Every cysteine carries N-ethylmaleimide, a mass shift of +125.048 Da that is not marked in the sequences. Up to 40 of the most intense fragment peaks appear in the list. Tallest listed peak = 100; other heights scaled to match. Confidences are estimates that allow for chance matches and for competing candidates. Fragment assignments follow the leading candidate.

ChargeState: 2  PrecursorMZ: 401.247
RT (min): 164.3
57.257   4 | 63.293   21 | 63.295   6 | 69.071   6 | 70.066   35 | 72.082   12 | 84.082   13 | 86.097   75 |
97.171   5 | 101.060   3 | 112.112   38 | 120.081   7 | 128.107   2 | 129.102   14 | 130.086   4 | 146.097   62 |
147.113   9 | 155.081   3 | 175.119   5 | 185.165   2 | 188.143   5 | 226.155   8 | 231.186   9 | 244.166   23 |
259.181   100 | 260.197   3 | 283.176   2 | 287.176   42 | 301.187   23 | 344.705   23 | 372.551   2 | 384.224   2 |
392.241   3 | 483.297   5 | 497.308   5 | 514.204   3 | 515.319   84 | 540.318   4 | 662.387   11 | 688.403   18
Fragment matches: 259.181 -> a2; 515.319 -> y5; 86.097 -> imm(L/I); 287.176 -> b2; 112.112 -> a1; 70.066 -> imm(P); 244.166 -> y2; 301.187 -> y3; 129.102 -> y1-H2O; 84.082 -> imm(K-NH3); 662.387 -> y6; 147.113 -> y1; 226.155 -> y2-H2O; 120.081 -> imm(F); 497.308 -> y5-H2O; 483.297 -> b4-H2O; 130.086 -> y1-NH3; 540.318 -> b5-H2O; 155.081 -> internal GP; 392.241 -> parent-H2O++; 283.176 -> y3-H2O; 384.224 -> y4-H2O
Best hit: [Delta:H(2)C(2)]-IFLTGPK
Probability: 0.60
Not ruled out: nothing close
Observed mass: 800.479 Da

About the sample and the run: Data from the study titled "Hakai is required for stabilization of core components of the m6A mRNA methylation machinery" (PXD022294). Sample origin: Drosophila melanogaster. Proteins were subjected to digestion with trypsin. Spectra were acquired by HCD fragmentation; the instrument was Q Exactive Plus.